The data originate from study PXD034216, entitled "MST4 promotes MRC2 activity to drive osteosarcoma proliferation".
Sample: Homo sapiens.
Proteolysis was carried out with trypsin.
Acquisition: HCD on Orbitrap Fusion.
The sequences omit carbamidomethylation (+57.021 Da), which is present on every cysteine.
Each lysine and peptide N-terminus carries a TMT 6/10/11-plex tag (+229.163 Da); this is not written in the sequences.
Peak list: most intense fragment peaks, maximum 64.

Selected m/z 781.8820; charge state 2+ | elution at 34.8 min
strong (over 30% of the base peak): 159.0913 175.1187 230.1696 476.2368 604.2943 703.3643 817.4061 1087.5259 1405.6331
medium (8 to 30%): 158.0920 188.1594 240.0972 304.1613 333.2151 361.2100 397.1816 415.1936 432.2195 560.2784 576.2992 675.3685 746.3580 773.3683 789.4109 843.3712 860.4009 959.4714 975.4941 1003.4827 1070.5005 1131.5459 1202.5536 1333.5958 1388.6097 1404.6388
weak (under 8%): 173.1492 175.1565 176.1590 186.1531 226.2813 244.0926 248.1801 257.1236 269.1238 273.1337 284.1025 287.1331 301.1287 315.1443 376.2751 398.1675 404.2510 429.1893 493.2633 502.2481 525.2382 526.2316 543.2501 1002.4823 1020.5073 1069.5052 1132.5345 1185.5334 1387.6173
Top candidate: MDQVNWQQER
Assignment confidence: almost certain, 99%
Modified residues: only the fixed ones
Formula: C63[13C]4H104N19[15N]O21S
Calculated monoisotopic mass: 1561.7510 Da
Error: -1.0 ppm
Explained intensity: 76%
Cleavages seen: 9 of 9
Protein match: HBS1-like protein (HBS1L, Q9Y450)
Residues: 408-417
Taxon: Homo sapiens
Neutral mass: 1561.749 Da
Assigned peaks: 175.1187 -> y1 | 304.1613 -> y2 | 432.2195 -> y3 | 560.2784 -> y4 | 746.3580 -> y5 | 860.4009 -> y6 | 959.4714 -> y7 | 1087.5259 -> y8 | 1202.5536 -> y9 | 361.2100 -> b1 | 476.2368 -> b2 | 604.2943 -> b3 | 703.3643 -> b4 | 817.4061 -> b5 | 1003.4827 -> b6 | 1131.5459 -> b7 | 158.0920 -> y1-NH3 | 287.1331 -> y2-NH3 | 415.1936 -> y3-NH3 | 543.2501 -> y4-NH3 | 843.3712 -> y6-NH3 | 1070.5005 -> y8-NH3 | 1185.5334 -> y9-NH3 | 333.2151 -> a1 | 576.2992 -> a3 | 675.3685 -> a4 | 789.4109 -> a5 | 975.4941 -> a6 | 773.3683 -> precursor-NH3(2+) | 244.0926 -> DQ internal | 257.1236 -> QQ internal | 273.1337 -> NW-CO internal | 301.1287 -> NW internal | 315.1443 -> WQ internal | 429.1893 -> NWQ internal | 159.0913 -> imm(W) | 230.1696 -> cleaved tag